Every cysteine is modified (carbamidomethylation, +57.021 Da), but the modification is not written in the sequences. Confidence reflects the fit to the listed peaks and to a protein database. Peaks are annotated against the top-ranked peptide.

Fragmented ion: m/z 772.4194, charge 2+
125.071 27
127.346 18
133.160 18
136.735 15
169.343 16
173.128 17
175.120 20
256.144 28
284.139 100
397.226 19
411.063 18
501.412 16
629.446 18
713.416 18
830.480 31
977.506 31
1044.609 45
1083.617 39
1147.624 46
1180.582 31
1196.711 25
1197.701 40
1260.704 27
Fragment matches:
175.12  y1+
977.51  y9+
1147.62  y11+
1260.70  y12+
284.14  b2+
397.23  b3+
1083.62  y11-CH4SO+
1196.71  y12-CH4SO+
256.14  a2+
Sequence: PWIGLAEALGTLM[Oxidation]R (medium)
Precursor neutral mass: 1542.824 Da

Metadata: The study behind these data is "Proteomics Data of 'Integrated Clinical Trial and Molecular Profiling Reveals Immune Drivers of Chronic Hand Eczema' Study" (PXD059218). Material from Homo sapiens was analysed. Sample conditions: material: skin. Peptides were generated by digestion with trypsin. Instrument used: Orbitrap Exploris 480. Fragmentation used: HCD.